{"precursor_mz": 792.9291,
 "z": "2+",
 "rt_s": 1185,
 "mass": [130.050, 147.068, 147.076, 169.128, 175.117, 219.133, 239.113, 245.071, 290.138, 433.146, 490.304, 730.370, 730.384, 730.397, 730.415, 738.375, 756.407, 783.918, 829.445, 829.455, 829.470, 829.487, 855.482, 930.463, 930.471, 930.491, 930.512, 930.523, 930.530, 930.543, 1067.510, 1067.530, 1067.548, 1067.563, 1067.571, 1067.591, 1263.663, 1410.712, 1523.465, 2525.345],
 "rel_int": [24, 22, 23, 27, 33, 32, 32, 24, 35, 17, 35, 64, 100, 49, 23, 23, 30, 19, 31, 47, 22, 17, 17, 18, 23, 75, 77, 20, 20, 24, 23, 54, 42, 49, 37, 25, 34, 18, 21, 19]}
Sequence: (pyro)-QPIPVHTVPITEDR
Reliability: high
Chemical formula: C71H113N19O22
Calculated mass: 1583.8308 Da
Precursor error: +8.1 ppm
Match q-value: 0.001
Protein match: Lysosomal acid phosphatase (ACP2, P11117)
Residues: 137-150
Order not fixed by the main ion series: Q1-I3, P4-V5, P9-E12
Explained peaks:
175.117: y1
290.138: y2
730.370: y6
829.445: y7
930.491: y8
1067.548: y9
1263.663: y11
756.407: b7
855.482: b8
1410.712: b13
738.375: b7-18
783.918: parent-18(2+)

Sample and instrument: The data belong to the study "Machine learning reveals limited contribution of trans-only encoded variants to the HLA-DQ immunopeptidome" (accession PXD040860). Source organism: Homo sapiens. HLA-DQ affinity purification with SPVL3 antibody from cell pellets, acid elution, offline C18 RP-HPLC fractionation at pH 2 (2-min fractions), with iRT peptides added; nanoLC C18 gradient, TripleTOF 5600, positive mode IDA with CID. The sample: run type: fraction series; strain: IHW09060; material: HLA-homozygous B lymphoblastoid cells; medium: RPMI with 15% fetal bovine serum and sodium pyruvate; extract: HLA-DQ-bound peptides (SPVL3 antibody affinity eluate); fraction: RP-HPLC fraction 20. Enzyme field: none; sample not digested. Instrument | TripleTOF 5600.